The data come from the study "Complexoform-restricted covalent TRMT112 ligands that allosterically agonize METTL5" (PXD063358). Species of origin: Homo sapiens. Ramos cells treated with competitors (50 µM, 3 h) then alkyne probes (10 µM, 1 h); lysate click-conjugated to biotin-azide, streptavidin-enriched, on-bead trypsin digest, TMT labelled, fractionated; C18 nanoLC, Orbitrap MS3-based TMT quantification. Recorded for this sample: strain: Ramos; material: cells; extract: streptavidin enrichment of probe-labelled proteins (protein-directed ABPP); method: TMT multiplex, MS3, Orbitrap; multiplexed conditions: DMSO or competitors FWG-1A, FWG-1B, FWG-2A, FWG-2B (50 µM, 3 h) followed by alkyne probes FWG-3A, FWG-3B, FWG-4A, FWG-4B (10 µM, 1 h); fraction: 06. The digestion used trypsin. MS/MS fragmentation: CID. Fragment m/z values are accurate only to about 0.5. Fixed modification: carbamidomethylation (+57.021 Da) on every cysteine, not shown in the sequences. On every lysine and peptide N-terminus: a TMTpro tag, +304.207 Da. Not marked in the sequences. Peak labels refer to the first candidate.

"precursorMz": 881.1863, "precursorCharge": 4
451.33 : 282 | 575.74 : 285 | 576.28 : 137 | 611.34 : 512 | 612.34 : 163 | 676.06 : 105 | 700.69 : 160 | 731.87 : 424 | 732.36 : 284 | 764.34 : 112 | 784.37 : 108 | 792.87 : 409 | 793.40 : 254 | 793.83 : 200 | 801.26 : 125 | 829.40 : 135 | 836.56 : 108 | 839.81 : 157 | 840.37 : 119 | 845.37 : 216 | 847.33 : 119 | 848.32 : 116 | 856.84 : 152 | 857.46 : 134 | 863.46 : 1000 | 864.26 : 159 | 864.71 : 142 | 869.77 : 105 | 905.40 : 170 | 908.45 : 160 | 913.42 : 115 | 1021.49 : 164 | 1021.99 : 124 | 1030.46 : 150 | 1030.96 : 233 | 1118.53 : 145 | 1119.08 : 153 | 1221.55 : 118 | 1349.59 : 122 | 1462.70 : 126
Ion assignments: 451.33 (y1); 575.74 (b7²⁺); 611.34 (y2); 612.34 (y2+i); 731.87 (b10²⁺); 764.34 (y10²⁺); 792.87 (y11²⁺); 829.40 (y4); 856.84 (y12²⁺); 905.40 (b13²⁺); 908.45 (b5); 913.42 (y13²⁺); 1021.49 (b6); 1030.96 (y15²⁺); 1118.53 (b17²⁺); 1221.55 (b8); 1349.59 (b9); 1462.70 (b10)
Peptide matches: {"ESEEELEAQISFLQGQLNDLDAM[Oxidation]CK": "99%"}
Mods: oxidation on M23 | Chemical formula: C137[13C]14H243N33[15N]4O54S2 | Precursor error: -1.1 ppm | Protein: TBC1 domain family member 5 (TBC1D5, Q92609) | Residues: 583-607 | Organism: Homo sapiens | Order not fixed by the main ion series: E1-E5, S11-F12, Q16-L17, N18-D21, A22-M23